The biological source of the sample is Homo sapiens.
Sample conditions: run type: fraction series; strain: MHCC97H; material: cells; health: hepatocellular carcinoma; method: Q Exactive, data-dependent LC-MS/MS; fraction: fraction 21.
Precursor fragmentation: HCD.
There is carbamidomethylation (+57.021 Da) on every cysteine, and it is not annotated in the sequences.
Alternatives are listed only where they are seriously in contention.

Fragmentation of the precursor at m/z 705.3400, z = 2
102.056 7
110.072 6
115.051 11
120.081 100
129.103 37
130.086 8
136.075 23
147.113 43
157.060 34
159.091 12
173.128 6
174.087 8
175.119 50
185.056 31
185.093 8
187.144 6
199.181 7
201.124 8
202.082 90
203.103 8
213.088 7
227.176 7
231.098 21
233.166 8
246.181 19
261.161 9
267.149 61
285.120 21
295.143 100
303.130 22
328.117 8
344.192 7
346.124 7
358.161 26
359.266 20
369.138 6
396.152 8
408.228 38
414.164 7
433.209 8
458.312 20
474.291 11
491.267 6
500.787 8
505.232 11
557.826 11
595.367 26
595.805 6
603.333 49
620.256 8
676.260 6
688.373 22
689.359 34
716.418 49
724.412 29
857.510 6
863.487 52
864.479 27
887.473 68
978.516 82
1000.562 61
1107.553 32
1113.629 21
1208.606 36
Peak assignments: 102.056 -> immonium E, 120.081 -> immonium F, 129.103 -> y(1)-H2O, 130.086 -> y(1)-NH3, 147.113 -> y(1), 174.087 -> a(2), 185.056 -> b(2)-NH3, 202.082 -> b(2), 203.103 -> internal-TE-CO, 213.088 -> internal-TE-H2O, 231.098 -> internal-TE, 233.166 -> internal-FI-CO, 246.181 -> y(2), 261.161 -> internal-FI, 285.120 -> b(3)-H2O, 303.130 -> b(3), 328.117 -> internal-TED-H2O, 346.124 -> internal-TED, 358.161 -> internal-IED, 359.266 -> y(3), 414.164 -> b(4)-H2O, 474.291 -> y(4), 505.232 -> internal-EDFI, 595.805 -> y(10)-H2O 2+, 603.333 -> y(5), 676.260 -> b(6)-H2O, 716.418 -> y(6), 863.487 -> y(7), 978.516 -> y(8), 1107.553 -> y(9), 1208.606 -> y(10)
Ranked matches:
1) SNTEDFIEDIVK, 0.99
Molecular formula: C61H96N14O24; Monoisotopic mass: 1408.6722 Da; Precursor error: -4.8 ppm; Intensity explained: 53%; Backbone bonds with an ion: 10 of 11; Source protein: ATP-dependent DNA helicase Q1 (RECQL, P46063); Residues: 295-306; Order not fixed by the main ion series: S1-N2
Probably mixed in: FFILYEHGLLR, 2+, precursor 704.39. Ions: 175.119 -> y(1), 295.143 -> b(2), 408.228 -> b(3), 458.312 -> y(4), 595.367 -> y(5), 724.412 -> y(6), 887.473 -> y(7), 1000.562 -> y(8)